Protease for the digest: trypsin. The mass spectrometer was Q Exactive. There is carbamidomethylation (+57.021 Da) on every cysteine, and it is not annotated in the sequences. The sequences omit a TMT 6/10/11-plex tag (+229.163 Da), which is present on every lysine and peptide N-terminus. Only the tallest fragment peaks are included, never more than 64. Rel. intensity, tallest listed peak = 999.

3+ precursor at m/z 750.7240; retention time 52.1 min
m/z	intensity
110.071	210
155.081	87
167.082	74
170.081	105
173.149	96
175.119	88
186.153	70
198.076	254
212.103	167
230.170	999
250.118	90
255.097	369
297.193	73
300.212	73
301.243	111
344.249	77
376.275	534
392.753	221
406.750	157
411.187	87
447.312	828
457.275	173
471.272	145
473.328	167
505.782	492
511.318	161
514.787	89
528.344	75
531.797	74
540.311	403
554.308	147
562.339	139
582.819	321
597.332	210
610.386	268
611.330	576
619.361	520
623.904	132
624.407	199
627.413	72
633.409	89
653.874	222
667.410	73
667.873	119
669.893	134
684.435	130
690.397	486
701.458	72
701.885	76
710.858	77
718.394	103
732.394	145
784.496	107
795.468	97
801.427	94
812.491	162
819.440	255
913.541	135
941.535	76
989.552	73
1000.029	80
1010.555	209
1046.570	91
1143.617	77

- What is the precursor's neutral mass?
  2249.150 Da, from (m/z − 1.00728) × 3.

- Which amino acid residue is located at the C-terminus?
  Lysine, symbol K.

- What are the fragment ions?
  230.170 is tag ion | 447.312 is y2 | 611.330 is b11-98(2+) | 376.275 is y1 | 505.782 is b8-98(2+) | 582.819 is b10-98(2+) | 610.386 is b4-17 | 1010.555 is b8-98 | 212.103 is PGG internal | 812.491 is b6 | 511.318 is b3-17 | 406.750 is b6(2+) | 554.308 is b9-98(2+) | 471.272 is b7(2+) | 732.394 is b13-98(2+) | 913.541 is a7 | 684.435 is b5 | 667.873 is b12-98(2+) | 784.496 is a6 | 795.468 is b6-17 | 801.427 is y6-17 | 514.787 is y9-17(2+) | 155.081 is PG internal | 941.535 is b7 | 528.344 is b3 | 667.410 is b5-17 | 627.413 is b4

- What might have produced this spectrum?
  {"RAAVGQES(ph)PGGLEAGNAK": "99%"}